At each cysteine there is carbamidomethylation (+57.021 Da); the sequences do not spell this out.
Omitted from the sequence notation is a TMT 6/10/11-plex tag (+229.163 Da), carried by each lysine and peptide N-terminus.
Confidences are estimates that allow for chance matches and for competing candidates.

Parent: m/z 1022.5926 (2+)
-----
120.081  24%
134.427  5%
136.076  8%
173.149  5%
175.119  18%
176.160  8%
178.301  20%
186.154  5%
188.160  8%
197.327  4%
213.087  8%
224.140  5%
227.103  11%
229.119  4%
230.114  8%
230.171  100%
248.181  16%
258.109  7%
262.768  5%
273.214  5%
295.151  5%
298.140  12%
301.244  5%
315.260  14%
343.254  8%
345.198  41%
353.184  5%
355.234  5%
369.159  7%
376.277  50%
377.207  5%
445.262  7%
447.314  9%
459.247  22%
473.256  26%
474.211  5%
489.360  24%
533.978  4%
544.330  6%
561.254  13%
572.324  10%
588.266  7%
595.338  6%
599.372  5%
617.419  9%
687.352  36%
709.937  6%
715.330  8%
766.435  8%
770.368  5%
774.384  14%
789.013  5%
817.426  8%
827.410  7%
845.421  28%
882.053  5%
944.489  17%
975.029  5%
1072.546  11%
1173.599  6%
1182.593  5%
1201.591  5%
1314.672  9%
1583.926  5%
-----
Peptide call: DQVDSAVQELLQLK [99%]
Chemical formula: C84[13C]8H156N20[15N]2O29 | Theoretical neutral mass: 2043.1618 Da | Mass error: +4.3 ppm | Bonds covered: 13 of 13 | Protein match: Bifunctional glutamate/proline--tRNA ligase (Eprs1, Q8CGC7) | Organism: Mus musculus | Order taken from the database: none
Annotated peaks: {"cleaved tag": 230.17, "b(1)+": 345.20, "int LLQ": 355.23, "y(1)+": 376.28, "a(2)+": 445.26, "b(2)+": 473.26, "y(2)+": 489.36, "a(3)+": 544.33, "b(3)+": 572.32, "y(3)+": 617.42, "b(4)+": 687.35, "b(5)+": 774.38, "a(6)+": 817.43, "b(6)-H2O+": 827.41, "b(6)+": 845.42, "b(7)+": 944.49, "b(8)+": 1072.55, "a(9)+": 1173.60, "b(9)+": 1201.59, "b(10)+": 1314.67}

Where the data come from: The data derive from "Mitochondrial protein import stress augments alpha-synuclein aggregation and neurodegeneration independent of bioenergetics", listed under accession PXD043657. Sample species: Mus musculus. The sample: material: spinal cord, Triton X-100 insoluble fraction; extract: 0.5% Triton X-100 insoluble fraction. Digestion of the proteins employed trypsin. Analysis was carried out on Orbitrap Fusion Lumos.